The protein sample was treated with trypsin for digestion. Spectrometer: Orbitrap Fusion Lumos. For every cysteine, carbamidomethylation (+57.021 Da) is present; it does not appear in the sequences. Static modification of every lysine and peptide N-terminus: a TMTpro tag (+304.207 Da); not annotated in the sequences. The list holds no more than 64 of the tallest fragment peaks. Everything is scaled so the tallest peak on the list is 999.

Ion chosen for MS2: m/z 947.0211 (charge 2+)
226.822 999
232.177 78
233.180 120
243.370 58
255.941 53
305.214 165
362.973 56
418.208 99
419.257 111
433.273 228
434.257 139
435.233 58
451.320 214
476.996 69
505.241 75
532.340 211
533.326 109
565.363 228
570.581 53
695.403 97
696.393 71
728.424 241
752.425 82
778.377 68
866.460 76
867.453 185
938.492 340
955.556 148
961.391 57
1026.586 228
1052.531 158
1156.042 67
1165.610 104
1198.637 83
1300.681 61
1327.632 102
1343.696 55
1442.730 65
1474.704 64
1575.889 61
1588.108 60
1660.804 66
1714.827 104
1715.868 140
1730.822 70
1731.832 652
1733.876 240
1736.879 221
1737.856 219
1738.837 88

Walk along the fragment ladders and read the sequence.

Taking the precursor at m/z 947.0211 with its charge of 2+, we get a neutral mass of 1892.028 Da.

y ions read from the C-terminal end; the starting point is water plus a proton (19.018):
y1 451.320: +432.302 = K(+304.21)
y2 565.363: +114.043 = N
y3 728.424: +163.061 = Y
y5 955.556: +227.132 = a mass that would fit A + R, or L/I + N, or Q + V
y6 1026.586: +71.030 = A
y8 1198.637: +172.051 = a mass that would fit D + G
Between the last y ion and the whole peptide (MH+): 694.40 = an open gap

The b series is read from the N-terminus and starts from a proton (1.007):
b1 433.273: +432.266 = Q with the terminal +304.21
b2 532.340: +99.067 = V
b3 695.403: +163.063 = Y
b4 752.425: +57.022 = G
b5 867.453: +115.028 = possibly D
b6 938.492: +71.039 = A
b7 1052.531: +114.039 = N
b8 1165.610: +113.079 = L/I
b10 1442.730: +277.120 = a mass that would fit N + Y
Going from the last b ion to the whole peptide (MH+ minus water): 432.29 = K(+304.21)

The steps fix QVYG[gap 115.028]ANLYNK, where a mass stands for residues that they leave open. L is written for L/I.

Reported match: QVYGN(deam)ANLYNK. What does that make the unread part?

115.028 = N(deam) (calculated 115.027)
Total: 1892.029 Da calculated, 1892.028 Da from the precursor.

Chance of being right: 0.99
What each peak is: 305.214 = whole tag, 433.273 = b1, 451.320 = y1, 505.241 = internal-NLYN, 532.340 = b2, 565.363 = y2, 695.403 = b3, 728.424 = y3, 752.425 = b4, 867.453 = b5, 938.492 = b6, 955.556 = y5, 1026.586 = y6, 1052.531 = b7, 1165.610 = b8, 1198.637 = y8, 1442.730 = b10